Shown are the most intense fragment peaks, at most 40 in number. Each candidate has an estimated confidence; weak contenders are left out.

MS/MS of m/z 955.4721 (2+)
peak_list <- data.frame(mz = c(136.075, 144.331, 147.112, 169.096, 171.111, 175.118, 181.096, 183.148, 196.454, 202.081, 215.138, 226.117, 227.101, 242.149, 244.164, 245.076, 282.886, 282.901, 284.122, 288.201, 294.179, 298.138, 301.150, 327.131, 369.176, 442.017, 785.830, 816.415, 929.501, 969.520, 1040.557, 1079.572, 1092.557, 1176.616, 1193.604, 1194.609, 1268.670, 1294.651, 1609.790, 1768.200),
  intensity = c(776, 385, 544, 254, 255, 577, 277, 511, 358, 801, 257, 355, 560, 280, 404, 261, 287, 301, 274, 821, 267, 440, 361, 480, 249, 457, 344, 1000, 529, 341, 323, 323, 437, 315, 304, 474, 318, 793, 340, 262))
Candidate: SNVSDLTTYLGASTPDLR
Probability: 90%
Precursor error: -6.9 ppm | Bond coverage: 9 of 17 | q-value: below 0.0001 | Taxon: Sparus aurata
Peak assignments: 175.118 (y1) | 288.201 (y2) | 816.415 (y8) | 929.501 (y9) | 1092.557 (y10) | 1193.604 (y11) | 1294.651 (y12) | 1609.790 (y15) | 202.081 (b2) | 301.150 (b3) | 284.122 (b3-NH3) | 171.111 (int(LG)) | 215.138 (int(LT)) | 242.149 (int(LGA)) | 136.075 (Imm-Y)

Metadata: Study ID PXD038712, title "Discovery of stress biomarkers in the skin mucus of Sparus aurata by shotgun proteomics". Species sampled: Sparus aurata. The sample: material: skin mucus; treatment: repeated net-handling. The digestion used trypsin. Tandem mass spectra were obtained on Q Exactive.